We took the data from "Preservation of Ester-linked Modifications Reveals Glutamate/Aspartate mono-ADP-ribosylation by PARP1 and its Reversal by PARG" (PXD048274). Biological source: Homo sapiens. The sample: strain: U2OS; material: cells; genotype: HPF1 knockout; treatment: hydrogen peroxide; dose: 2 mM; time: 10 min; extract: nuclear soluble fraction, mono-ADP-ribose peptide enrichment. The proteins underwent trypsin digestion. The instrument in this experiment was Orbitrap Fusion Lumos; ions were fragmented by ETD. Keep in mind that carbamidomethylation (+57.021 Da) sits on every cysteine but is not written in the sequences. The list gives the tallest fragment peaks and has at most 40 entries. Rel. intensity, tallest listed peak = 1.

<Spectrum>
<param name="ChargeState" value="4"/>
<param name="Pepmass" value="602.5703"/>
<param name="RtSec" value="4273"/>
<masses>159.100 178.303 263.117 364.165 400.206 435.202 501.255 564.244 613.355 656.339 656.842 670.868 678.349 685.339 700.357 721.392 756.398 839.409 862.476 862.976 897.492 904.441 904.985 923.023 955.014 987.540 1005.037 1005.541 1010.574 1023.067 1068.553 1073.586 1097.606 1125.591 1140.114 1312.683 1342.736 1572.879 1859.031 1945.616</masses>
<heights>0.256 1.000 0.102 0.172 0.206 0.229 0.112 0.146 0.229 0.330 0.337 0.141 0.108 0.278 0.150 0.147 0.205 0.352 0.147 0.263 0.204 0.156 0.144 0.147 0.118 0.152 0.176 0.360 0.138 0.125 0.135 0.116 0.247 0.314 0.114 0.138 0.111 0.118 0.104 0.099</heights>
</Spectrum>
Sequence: NMTAEFKKTDKSILVSPTGPSR, probability 0.99
PTMs: none | Chemical formula: C104H175N29O34S | Precursor error: -2.3 ppm | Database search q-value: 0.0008 | From protein: Ribosomal RNA processing protein 1 homolog B (RRP1B, Q14684) | Protein's organism: Homo sapiens | Measured neutral mass: 2406.252 Da | Residues whose order the peaks leave open: N1-M2, F6-K7, L14-V15, S16-P17, G19-S21
Annotation:
159.100,z1
263.117,c2
364.165,c3
400.206,z4
435.202,c4
501.255,z5
564.244,c5
613.355,z12++
656.339,c11++
656.842,c11++ iso1
670.868,z13++
685.339,z7
721.392,z14++
756.398,c13++
839.409,c7
862.476,c15++
862.976,c15++ iso1
897.492,z9
923.023,z17++
987.540,z18++
1005.037,c18++
1005.541,c18++ iso1
1010.574,z10
1023.067,z19++
1068.553,c9
1073.586,z20++
1097.606,z11
1125.591,c21++